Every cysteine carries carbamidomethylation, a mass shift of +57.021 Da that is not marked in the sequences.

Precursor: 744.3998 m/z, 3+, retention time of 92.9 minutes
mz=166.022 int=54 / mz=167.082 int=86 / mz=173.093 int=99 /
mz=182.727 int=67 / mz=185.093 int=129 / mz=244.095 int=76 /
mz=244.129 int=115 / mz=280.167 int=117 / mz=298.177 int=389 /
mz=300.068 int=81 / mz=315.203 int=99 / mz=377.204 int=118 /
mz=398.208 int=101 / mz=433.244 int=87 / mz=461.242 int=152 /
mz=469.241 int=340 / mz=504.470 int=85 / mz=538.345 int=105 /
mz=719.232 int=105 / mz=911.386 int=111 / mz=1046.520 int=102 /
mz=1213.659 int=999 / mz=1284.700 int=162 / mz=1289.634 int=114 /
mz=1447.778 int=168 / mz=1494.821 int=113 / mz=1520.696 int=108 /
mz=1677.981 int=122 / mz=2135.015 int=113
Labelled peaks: y3 at 315.203, y11 at 1213.659, y12 at 1284.700, b3 at 244.129, y3-NH3 at 298.177, b6-H2O at 469.241, internal PS-H2O at 167.082, internal AT at 173.093, internal PS at 185.093, internal PSIY at 461.242
Proposed peptide: AATSGVPSIYAPSIYTHLSPAK
Probability: 60%
Not ruled out: none found
Precursor neutral mass: 2230.178 Da

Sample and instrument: Sample: Mus musculus. Experimental condition: strain: F9; tumor type: teratocarcinoma; extract: membrane-enriched fraction. Protease for the digest: trypsin. Fragmentation was carried out by HCD, with Q Exactive as the instrument.